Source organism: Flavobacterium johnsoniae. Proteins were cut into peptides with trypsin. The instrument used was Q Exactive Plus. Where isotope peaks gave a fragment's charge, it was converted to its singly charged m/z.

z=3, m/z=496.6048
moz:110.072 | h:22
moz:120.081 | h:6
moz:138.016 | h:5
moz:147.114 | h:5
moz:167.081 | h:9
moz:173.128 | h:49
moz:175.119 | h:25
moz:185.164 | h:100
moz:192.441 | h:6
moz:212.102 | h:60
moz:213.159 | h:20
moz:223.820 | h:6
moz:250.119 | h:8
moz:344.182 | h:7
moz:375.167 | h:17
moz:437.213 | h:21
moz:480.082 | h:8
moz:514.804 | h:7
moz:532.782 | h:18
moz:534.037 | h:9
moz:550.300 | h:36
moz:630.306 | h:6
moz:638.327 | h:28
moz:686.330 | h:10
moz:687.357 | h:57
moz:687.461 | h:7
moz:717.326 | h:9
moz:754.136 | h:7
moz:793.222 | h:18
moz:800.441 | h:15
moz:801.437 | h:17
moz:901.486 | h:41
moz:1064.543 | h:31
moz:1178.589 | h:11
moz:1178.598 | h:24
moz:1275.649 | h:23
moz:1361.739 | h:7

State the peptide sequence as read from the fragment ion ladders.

The uncharged mass of the precursor at m/z 496.6048 (3+) is 1486.793 Da.

y series (read from the C-terminus; start 19.018, water plus a proton):
y1 175.119: +156.101 = R
y3 437.213: +262.094 = perhaps D + F, or M + M (order unknown)
y4 550.300: +113.087 = L/I
y5 687.357: +137.057 = H
y6 800.441: +113.084 = L/I
y7 901.486: +101.045 = T
y8 1064.543: +163.057 = Y
y9 1178.598: +114.055 = N
y10 1275.649: +97.051 = P
The last y ion falls 212.15 short of MH+, which corresponds to perhaps L/I + V (order unknown)

Partial sequence: (212.15 Da)PNYTLHL(262.094 Da)R. Each L may be isoleucine.

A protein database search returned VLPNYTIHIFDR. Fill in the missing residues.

212.15 = VL (calculated 212.152)
262.094 = FD (calculated 262.095)
Whole peptide: calculated 1486.793 Da, measured 1486.793.

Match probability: 0.99
Annotated peaks: y1 at 175.119 | y3 at 437.213 | y4 at 550.300 | y5 at 687.357 | y5^2+ at 344.182 | y6 at 800.441 | y7 at 901.486 | y8 at 1064.543 | y8^2+ at 532.782 | y9 at 1178.598 | y10 at 1275.649 | y10^2+ at 638.327 | b2 at 213.159 | a2 at 185.164 | int PN at 212.102 | int PNY at 375.167 | imm H at 110.072 | imm F at 120.081